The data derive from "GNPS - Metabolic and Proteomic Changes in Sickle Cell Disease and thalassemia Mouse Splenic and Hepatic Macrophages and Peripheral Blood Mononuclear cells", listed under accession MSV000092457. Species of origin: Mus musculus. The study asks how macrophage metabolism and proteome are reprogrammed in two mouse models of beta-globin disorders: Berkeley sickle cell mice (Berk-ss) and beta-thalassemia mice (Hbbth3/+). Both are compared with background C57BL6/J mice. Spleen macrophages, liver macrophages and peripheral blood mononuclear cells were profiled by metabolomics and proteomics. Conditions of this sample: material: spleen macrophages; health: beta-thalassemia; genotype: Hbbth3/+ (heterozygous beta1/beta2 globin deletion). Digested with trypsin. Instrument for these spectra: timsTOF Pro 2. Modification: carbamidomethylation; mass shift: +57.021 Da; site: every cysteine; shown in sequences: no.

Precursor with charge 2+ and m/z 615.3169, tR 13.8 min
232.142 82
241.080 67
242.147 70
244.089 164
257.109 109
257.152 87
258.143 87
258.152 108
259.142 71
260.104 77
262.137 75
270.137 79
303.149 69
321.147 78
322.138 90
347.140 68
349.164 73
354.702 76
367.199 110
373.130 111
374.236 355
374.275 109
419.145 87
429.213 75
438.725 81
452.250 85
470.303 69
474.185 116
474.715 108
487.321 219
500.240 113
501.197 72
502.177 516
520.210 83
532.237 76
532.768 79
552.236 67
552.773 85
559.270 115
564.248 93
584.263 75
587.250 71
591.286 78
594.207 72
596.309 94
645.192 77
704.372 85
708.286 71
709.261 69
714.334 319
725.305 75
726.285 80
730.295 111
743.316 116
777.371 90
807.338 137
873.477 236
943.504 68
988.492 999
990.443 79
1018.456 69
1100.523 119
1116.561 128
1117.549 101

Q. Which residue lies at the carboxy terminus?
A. K, that is, lysine.

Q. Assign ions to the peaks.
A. 242.15 b2+; 258.14 y2-NH3+; 373.13 internal QDE; 374.24 y3+; 470.30 y4-NH3+; 487.32 y4+; 502.18 internal DEQE; 725.31 b6-H2O+; 726.29 b6-NH3+; 743.32 b6+; 873.48 y7+; 988.49 y8+; 1116.56 y9+

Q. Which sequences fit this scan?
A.
1. LQDEQEIVQK 99%

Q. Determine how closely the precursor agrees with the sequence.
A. The error is -8.7 ppm, given a calculated m/z of 615.3222.

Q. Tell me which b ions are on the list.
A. b2 and b6.

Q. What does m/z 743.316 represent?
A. At m/z 743.316: b6+, corresponding to the first 6 residues (LQDEQE), charge 1+.